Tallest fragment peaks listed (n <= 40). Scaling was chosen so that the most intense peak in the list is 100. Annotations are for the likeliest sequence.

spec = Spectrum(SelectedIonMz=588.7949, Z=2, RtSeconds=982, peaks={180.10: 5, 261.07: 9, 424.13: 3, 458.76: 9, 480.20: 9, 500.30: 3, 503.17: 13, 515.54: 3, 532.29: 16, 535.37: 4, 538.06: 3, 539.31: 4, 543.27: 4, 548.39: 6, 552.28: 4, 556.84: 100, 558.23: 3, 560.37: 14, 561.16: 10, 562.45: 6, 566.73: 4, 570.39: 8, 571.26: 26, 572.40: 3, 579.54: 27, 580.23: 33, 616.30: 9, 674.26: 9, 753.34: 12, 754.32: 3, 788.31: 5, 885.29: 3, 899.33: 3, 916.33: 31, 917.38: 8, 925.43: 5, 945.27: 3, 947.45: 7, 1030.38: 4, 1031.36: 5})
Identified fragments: 503.17 [y4] | 616.30 [y5 +I] | 753.34 [y6 +H] | 532.29 [y8(2+) +M[Oxidation]Y] | 424.13 [b3 +IM[Oxidation]Y] | 674.26 [b5 +HI] | 788.31 [b6 +N] | 1030.38 [b8 +QN] | 543.27 [b4-H2O] | 261.07 [b2 or y2] | 458.76 [y7(2+) or b7(2+)] | 916.33 [y7 or b7] | 579.54 [p-H2O(2+)] | 754.32 [y6 isotope]
Candidates:
- IM[Oxidation]YHINQNK (99%)
PTMs: oxidation on M2
Formula: C51H81N15O15S
Mass error: -0.4 ppm
Matched intensity: 35%
Bonds covered: 6 of 8
Stretches of unproven order: M2-Y3, Q7-N8

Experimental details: Conditions of this sample: run type: standard; material: synthetic tryptic peptide pool. The peptide ions were fragmented by CID; the mass spectrometer was Orbitrap Fusion ETD. Expect fragment mass errors of up to 0.5 m/z. These are synthetic peptides, not a digest.